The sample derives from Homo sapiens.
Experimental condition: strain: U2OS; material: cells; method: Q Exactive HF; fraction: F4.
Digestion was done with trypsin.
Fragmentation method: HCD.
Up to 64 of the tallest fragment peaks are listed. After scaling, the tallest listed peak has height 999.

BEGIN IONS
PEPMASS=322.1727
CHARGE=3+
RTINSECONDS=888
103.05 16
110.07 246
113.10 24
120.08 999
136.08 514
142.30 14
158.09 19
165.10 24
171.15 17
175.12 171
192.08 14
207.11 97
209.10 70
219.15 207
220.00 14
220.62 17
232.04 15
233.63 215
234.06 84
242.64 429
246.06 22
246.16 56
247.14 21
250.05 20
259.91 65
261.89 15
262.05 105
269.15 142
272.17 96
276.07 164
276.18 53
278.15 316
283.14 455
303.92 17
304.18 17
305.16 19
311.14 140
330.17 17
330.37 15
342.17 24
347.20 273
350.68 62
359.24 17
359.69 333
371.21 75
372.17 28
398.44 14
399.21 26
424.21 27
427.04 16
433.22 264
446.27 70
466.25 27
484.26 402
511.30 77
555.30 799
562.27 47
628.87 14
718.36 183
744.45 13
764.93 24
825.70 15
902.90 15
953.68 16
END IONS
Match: VFYAHTAR
Match confidence: very strong, 99%
Molecular formula: C45H65N13O11
Calculated monoisotopic mass: 963.4926 Da
Precursor mass error: +3.7 ppm
Share of listed intensity explained: 82%
Protein match: Period circadian protein homolog 3 (PER3, P56645)
Protein positions: 178-185
Species: Homo sapiens
Stretches of unproven order: none
Matched peaks:
m/z 110.07: immonium H
m/z 120.08: immonium F
m/z 136.08: immonium Y
m/z 158.09: y1-NH3
m/z 165.10: y3-H2O++
m/z 175.12: y1
m/z 209.10: int. AH
m/z 219.15: a2
m/z 233.63: y4-H2O++
m/z 242.64: y4++
m/z 246.16: y2
m/z 247.14: b2
m/z 269.15: y5-H2O++
m/z 278.15: y5++
m/z 283.14: int. FY-CO
m/z 311.14: int. FY
m/z 347.20: y3
m/z 350.68: y6-H2O++
m/z 359.69: y6++
m/z 372.17: int. YAH
m/z 424.21: y7-H2O++
m/z 433.22: y7++
m/z 466.25: y4-H2O
m/z 484.26: y4
m/z 555.30: y5
m/z 718.36: y6